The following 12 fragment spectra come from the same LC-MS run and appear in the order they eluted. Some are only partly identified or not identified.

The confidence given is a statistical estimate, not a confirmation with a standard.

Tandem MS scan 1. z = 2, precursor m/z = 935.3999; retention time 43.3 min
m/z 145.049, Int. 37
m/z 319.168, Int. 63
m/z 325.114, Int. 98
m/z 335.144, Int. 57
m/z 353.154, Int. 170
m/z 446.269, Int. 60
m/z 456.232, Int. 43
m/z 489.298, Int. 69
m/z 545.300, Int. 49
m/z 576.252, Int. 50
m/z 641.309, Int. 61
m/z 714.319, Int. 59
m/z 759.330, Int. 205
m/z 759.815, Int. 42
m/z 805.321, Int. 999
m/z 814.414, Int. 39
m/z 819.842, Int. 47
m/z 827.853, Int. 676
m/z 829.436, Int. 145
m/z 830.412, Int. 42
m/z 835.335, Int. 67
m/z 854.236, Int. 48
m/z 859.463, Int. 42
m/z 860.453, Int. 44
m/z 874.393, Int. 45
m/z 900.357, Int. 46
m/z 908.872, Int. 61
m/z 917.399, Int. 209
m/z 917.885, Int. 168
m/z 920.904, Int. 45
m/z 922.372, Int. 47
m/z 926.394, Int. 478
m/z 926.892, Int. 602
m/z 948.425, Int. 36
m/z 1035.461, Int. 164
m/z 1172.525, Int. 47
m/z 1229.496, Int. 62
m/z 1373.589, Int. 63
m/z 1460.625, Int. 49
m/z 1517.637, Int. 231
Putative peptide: SQHGSGSGHSSGYGQHGSR (confident, 99%)
Chemical formula: C73H108N30O29
Theoretical neutral mass: 1868.7898 Da
Matched intensity: 56%
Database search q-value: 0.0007
Order taken from the database: S1-Q2, G6-G8, S11-Y13, G14-Q15, G17-R19
Peak assignments: 319.17 -> y3, 456.23 -> y4, 641.31 -> y6, 948.43 -> y9, 1035.46 -> y10, 1172.53 -> y11, 1373.59 -> y14, 1460.63 -> y15, 1517.64 -> y16, 759.33 -> y16++, 827.85 -> y17++, 353.15 -> b3, 835.34 -> b9, 922.37 -> b10, 1229.50 -> b13, 335.14 -> b3-H2O, 926.39 -> prec-H2O++, 926.89 -> prec-NH3++

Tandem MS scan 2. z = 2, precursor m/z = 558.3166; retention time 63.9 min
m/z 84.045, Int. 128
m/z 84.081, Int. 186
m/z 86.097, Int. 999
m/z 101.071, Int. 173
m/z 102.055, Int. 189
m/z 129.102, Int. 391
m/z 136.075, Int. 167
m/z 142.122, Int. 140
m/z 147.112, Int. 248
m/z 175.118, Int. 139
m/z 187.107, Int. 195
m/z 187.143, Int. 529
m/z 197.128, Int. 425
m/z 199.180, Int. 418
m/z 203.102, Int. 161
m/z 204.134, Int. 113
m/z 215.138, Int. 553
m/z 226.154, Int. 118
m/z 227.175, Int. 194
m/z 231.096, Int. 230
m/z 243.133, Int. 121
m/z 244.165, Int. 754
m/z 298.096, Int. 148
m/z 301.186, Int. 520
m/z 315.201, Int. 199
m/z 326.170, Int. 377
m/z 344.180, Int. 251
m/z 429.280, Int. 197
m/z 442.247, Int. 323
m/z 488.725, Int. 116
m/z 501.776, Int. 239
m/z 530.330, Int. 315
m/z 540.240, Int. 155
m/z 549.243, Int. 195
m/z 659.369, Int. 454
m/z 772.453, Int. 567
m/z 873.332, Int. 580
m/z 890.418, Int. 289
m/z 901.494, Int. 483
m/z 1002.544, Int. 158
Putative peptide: LTELETK[+57.0215]PK (likely, 75%)
Peak assignments: 147.11 -> y1, 244.17 -> y2, 429.28 -> y3, 530.33 -> y4, 659.37 -> y5, 772.45 -> y6, 901.49 -> y7, 1002.54 -> y8, 501.78 -> y8++, 215.14 -> b2, 344.18 -> b3, 129.10 -> y1-H2O, 226.15 -> y2-H2O, 442.25 -> y7-H2O++, 197.13 -> b2-H2O, 326.17 -> b3-H2O, 187.14 -> a2, 203.10 -> int(TE-CO), 231.10 -> int(TE), 243.13 -> int(EL), 84.05 -> imm E-H2O, 84.08 -> imm K-NH3, 86.10 -> imm L/I, 102.06 -> imm E

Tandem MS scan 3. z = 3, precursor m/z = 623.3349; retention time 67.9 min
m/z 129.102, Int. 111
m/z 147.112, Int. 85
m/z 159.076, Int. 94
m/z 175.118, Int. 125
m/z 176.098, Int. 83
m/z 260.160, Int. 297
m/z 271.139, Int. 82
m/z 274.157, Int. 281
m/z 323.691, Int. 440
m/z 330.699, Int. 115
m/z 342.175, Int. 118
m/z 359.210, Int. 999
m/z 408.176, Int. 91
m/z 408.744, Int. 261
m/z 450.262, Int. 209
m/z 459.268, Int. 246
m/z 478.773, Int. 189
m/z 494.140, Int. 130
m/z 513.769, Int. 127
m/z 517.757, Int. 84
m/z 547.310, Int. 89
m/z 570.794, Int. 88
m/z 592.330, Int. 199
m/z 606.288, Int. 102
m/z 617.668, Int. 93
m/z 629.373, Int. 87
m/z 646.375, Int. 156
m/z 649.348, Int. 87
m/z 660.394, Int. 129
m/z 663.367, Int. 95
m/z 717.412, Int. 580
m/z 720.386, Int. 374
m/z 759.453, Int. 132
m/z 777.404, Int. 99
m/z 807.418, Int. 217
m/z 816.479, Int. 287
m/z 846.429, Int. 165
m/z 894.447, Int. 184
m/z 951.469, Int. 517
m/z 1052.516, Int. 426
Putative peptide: RH[+57.0215]PVVAVTGSSGAGTSTVK (possible, 40%); [+57.0215]-RHPVVAVTGSSGAGTSTVK (unlikely, 30%)
Peak assignments (top candidate): 147.11 -> y1, 592.33 -> y6, 663.37 -> y7, 720.39 -> y8, 807.42 -> y9, 894.45 -> y10, 951.47 -> y11, 1052.52 -> y12, 176.10 -> b2++, 547.31 -> b4, 274.16 -> b4++, 646.38 -> b5, 323.69 -> b5++, 717.41 -> b6, 359.21 -> b6++, 816.48 -> b7, 408.74 -> b7++, 459.27 -> b8++, 129.10 -> y1-H2O, 517.76 -> y12-H2O++, 450.26 -> b8-H2O++, 478.77 -> b9-H2O++, 159.08 -> int(TG)

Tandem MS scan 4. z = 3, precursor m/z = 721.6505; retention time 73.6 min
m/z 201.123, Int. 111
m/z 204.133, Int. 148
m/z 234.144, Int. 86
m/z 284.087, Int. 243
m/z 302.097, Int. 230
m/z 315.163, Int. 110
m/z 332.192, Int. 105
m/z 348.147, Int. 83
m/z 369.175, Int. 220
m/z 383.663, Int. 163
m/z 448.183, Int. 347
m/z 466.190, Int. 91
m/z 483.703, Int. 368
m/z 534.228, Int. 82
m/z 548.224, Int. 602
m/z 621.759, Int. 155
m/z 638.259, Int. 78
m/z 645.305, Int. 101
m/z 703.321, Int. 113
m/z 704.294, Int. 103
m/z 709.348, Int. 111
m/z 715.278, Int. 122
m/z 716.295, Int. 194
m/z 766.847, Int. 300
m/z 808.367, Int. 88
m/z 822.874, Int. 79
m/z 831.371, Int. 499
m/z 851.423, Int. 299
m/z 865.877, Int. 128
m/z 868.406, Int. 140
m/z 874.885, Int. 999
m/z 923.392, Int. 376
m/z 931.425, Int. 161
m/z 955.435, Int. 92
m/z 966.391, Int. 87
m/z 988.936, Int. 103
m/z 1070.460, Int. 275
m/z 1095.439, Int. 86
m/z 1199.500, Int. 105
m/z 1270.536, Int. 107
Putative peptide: no reliable match

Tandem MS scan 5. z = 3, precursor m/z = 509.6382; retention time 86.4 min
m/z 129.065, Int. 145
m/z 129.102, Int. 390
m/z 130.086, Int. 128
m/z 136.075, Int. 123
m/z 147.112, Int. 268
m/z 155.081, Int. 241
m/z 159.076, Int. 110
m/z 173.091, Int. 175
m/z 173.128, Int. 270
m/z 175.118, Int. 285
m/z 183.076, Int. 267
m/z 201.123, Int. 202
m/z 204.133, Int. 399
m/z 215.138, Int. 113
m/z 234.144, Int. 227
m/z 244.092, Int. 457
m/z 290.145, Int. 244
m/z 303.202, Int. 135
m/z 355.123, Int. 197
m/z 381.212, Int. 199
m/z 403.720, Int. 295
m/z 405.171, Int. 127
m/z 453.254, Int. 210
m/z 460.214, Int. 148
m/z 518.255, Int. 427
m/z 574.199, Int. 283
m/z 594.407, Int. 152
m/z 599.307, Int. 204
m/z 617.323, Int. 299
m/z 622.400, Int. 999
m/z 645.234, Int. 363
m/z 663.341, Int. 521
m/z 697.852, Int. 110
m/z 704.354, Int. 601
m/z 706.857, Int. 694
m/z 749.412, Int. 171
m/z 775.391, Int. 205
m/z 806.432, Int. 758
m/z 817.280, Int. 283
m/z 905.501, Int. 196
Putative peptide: RPLAAIVGGSK[+57.0215]VSSK (unlikely, 35%)
Peak assignments: 147.11 -> y1, 234.14 -> y2, 749.41 -> y7, 806.43 -> y8, 403.72 -> y8++, 905.50 -> y9, 453.25 -> y9++, 622.40 -> b6, 129.10 -> y1-H2O, 130.09 -> y1-NH3, 175.12 -> b3-H2O++, 594.41 -> a6

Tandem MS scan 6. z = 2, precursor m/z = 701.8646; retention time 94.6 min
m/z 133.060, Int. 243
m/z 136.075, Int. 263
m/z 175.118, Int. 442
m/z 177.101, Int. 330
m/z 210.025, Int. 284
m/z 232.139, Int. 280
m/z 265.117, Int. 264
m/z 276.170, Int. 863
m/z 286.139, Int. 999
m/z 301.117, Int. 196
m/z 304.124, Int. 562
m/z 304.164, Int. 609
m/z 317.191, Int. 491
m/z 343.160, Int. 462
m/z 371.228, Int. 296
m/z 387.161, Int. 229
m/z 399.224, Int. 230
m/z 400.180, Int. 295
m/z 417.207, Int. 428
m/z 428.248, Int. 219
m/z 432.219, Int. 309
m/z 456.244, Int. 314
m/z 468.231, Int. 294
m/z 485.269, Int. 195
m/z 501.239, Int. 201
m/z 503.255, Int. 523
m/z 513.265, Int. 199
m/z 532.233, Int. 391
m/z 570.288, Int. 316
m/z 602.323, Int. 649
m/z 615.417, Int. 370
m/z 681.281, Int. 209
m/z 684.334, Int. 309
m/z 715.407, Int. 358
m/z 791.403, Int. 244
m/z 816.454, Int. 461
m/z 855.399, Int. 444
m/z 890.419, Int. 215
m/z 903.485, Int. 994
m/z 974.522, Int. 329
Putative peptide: ISNNASTIVAS[+27.9949]AAR (probable, 90%)
Chemical formula: C57H99N19O22
Theoretical neutral mass: 1401.7212 Da
Matched intensity: 39%
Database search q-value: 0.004
Order taken from the database: I1-N4
Peak assignments: 175.12 -> y1, 317.19 -> y3, 432.22 -> y4, 503.26 -> y5, 602.32 -> y6, 715.41 -> y7, 816.45 -> y8, 903.49 -> y9, 974.52 -> y10, 286.14 -> int(VAS[+27.9949]), 387.16 -> int(SNNA), 399.22 -> int(IVAS[+27.9949])

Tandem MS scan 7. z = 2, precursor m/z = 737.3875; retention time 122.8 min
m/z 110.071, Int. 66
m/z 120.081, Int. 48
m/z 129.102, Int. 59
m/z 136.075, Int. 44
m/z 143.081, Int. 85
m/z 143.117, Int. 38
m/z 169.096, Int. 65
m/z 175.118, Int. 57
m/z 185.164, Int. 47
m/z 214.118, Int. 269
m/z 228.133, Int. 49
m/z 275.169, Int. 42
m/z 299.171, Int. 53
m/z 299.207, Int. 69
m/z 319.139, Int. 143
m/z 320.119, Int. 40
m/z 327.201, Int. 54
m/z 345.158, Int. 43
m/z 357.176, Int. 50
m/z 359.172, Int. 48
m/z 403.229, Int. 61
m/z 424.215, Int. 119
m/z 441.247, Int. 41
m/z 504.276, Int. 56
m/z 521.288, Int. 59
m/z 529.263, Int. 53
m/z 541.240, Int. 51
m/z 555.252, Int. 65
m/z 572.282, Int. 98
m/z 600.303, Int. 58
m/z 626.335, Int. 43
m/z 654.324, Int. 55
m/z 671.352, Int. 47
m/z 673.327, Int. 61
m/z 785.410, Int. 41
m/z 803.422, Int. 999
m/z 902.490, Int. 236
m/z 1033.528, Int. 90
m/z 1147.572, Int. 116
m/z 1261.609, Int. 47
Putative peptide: not identified

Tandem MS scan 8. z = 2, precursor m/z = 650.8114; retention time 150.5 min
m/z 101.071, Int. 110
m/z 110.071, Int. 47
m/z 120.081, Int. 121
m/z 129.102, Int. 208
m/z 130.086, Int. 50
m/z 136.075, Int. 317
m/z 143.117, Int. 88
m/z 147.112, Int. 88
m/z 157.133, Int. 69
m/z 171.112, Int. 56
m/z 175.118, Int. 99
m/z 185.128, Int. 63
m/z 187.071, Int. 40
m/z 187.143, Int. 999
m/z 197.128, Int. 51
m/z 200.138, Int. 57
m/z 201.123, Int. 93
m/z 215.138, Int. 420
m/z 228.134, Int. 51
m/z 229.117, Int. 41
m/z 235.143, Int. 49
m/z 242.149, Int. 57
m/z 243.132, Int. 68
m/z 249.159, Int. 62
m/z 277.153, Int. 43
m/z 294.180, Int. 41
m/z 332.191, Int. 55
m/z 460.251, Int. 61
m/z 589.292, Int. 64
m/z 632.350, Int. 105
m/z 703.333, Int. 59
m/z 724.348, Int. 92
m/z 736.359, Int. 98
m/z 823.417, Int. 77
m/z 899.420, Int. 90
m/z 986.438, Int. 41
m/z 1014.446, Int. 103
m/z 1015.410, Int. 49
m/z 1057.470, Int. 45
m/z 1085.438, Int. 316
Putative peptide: TIADYFEQGQK as its M+1 isotope (confident, 99%)
Chemical formula: C58H86N14O20
Theoretical neutral mass: 1298.6143 Da
Matched intensity: 65%
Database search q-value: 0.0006
Order taken from the database: T1-I2, G9-Q10
Peak assignments: 147.11 -> y1, 332.19 -> y3, 460.25 -> y4, 589.29 -> y5, 736.36 -> y6, 899.42 -> y7, 1014.45 -> y8, 215.14 -> b2, 129.10 -> y1-H2O, 130.09 -> y1-NH3, 197.13 -> b2-H2O, 187.14 -> a2, 157.13 -> int(IA-CO), 185.13 -> int(IA), 187.07 -> int(AD), 101.07 -> imm Q, 120.08 -> imm F, 136.08 -> imm Y

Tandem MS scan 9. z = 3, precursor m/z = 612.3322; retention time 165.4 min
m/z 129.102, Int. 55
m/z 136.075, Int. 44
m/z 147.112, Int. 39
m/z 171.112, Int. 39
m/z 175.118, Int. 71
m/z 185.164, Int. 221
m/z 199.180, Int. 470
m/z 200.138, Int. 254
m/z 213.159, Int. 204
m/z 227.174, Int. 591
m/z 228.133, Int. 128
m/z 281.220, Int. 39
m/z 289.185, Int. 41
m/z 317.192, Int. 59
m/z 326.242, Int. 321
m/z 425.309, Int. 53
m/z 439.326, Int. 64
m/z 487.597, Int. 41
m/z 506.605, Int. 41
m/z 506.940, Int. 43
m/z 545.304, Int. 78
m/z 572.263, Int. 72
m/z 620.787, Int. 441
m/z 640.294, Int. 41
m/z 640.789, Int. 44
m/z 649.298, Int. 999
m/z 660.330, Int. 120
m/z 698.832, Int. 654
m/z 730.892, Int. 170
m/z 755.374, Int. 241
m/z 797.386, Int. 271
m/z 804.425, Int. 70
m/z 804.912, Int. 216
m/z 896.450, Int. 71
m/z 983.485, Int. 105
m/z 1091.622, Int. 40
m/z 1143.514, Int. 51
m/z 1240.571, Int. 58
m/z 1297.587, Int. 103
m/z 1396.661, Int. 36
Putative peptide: unknown

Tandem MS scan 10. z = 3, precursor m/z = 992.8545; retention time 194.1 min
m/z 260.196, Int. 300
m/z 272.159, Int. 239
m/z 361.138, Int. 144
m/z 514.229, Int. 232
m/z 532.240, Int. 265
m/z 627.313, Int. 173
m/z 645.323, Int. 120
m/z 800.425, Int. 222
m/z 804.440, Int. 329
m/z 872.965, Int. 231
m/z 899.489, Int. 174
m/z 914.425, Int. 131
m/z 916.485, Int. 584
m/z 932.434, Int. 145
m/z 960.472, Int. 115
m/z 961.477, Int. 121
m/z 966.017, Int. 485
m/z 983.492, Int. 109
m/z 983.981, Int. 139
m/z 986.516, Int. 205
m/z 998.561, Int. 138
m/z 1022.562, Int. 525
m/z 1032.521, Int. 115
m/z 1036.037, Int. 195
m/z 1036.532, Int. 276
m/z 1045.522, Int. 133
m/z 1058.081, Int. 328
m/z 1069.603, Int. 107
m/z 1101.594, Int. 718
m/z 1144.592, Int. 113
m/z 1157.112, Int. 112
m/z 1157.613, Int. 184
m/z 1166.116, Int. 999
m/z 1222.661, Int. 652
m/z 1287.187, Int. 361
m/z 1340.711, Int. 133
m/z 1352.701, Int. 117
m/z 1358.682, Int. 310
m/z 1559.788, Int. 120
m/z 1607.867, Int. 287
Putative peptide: LGTMEIESALVSHPAVAEAAVVGRPDDLK as its M+1 isotope (confident, 99%)
Chemical formula: C129H215N35O43S
Theoretical neutral mass: 2974.5434 Da
Matched intensity: 87%
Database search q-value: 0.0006
Order taken from the database: L1-T3, P14-V16, A17-A19, G23-D27, L28-K29
Peak assignments: 260.20 -> y2, 800.43 -> y7, 899.49 -> y8, 998.56 -> y9, 1069.60 -> y10, 1340.71 -> y13, 1607.87 -> y16, 804.44 -> y16++, 872.97 -> y17++, 916.49 -> y18++, 966.02 -> y19++, 1022.56 -> y20++, 1058.08 -> y21++, 1101.59 -> y22++, 1166.12 -> y23++, 1222.66 -> y24++, 1287.19 -> y25++, 1352.70 -> y26++, 272.16 -> b3, 532.24 -> b5, 645.32 -> b6, 932.43 -> b9, 1045.52 -> b10, 1144.59 -> b11, 1358.68 -> b27++, 1157.11 -> y23-H2O++, 1157.61 -> y23-NH3++, 514.23 -> b5-H2O, 627.31 -> b6-H2O, 914.43 -> b9-H2O, 986.52 -> prec-H2O+++

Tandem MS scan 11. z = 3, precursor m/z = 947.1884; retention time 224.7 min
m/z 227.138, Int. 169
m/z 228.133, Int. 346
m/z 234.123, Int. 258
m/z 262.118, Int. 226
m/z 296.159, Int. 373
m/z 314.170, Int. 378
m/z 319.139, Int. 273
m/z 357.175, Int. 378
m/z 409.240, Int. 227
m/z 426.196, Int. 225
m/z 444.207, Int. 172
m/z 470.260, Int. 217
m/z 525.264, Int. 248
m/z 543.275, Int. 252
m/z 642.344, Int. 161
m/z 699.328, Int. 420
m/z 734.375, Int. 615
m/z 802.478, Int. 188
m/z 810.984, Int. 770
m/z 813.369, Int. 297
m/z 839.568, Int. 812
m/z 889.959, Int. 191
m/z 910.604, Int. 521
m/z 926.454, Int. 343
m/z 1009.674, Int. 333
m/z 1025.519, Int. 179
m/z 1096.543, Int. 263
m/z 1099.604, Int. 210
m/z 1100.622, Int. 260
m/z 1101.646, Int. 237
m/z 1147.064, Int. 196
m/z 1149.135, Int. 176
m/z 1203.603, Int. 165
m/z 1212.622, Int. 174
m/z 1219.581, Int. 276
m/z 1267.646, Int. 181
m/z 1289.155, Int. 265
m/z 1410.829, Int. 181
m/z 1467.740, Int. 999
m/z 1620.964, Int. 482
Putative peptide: SLGGEVVGEDYLPLGNTEVAPIIAK[+57.0215]IK (unlikely, 35%)
Peak assignments: 839.57 -> y7, 910.60 -> y8, 1009.67 -> y9, 1410.83 -> y13, 1620.96 -> y15, 810.98 -> y15++, 1099.60 -> y20++, 1149.14 -> y21++, 444.21 -> b5, 543.28 -> b6, 642.34 -> b7, 1219.58 -> b12, 802.48 -> y15-NH3++, 426.20 -> b5-H2O, 525.26 -> b6-H2O, 228.13 -> int(LGG), 357.18 -> int(LGGE)

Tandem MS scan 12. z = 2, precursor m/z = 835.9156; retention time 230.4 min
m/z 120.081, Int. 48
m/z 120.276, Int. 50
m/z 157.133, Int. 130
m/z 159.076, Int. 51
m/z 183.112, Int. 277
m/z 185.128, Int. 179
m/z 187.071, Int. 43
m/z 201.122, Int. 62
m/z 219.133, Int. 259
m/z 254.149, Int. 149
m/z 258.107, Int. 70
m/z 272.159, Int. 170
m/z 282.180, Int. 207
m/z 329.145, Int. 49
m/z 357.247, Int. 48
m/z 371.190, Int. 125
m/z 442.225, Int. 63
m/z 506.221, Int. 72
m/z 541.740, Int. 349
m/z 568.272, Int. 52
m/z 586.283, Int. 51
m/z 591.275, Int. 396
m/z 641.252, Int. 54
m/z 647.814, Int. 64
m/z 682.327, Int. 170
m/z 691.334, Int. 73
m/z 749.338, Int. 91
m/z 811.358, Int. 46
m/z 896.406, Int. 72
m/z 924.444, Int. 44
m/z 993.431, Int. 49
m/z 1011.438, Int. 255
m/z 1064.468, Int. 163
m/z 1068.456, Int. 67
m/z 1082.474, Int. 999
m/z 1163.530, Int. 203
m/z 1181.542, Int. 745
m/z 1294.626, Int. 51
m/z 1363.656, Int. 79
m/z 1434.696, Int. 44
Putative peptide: LAGEAGSYFDAVISAIS (confident, 99%)
Chemical formula: C75H115N17O26
Theoretical neutral mass: 1669.8199 Da
Matched intensity: 66%
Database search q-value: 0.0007
Order taken from the database: L1-A2, G3-E4, G6-S7, S14-A15, I16-S17
Peak assignments: 219.13 -> y2, 185.13 -> b2, 371.19 -> b4, 442.23 -> b5, 586.28 -> b7, 749.34 -> b8, 896.41 -> b9, 1011.44 -> b10, 1082.47 -> b11, 1181.54 -> b12, 1294.63 -> b13, 201.12 -> y2-H2O, 272.16 -> y3-H2O, 568.27 -> b7-H2O, 993.43 -> b10-H2O, 1064.47 -> b11-H2O, 1163.53 -> b12-H2O, 1363.66 -> b14-H2O, 157.13 -> a2, 159.08 -> int(SA), 187.07 -> int(GE), 258.11 -> int(AGE), 329.15 -> int(AGEA), 120.08 -> imm F

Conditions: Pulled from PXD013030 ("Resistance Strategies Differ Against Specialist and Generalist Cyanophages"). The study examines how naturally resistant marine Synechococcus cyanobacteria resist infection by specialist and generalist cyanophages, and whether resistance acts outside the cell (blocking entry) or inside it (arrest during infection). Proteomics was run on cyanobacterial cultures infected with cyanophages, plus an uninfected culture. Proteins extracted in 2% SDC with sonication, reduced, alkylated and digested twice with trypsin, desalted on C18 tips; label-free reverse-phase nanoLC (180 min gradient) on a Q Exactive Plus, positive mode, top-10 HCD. Digestion: trypsin. The experiment used HCD for fragmentation.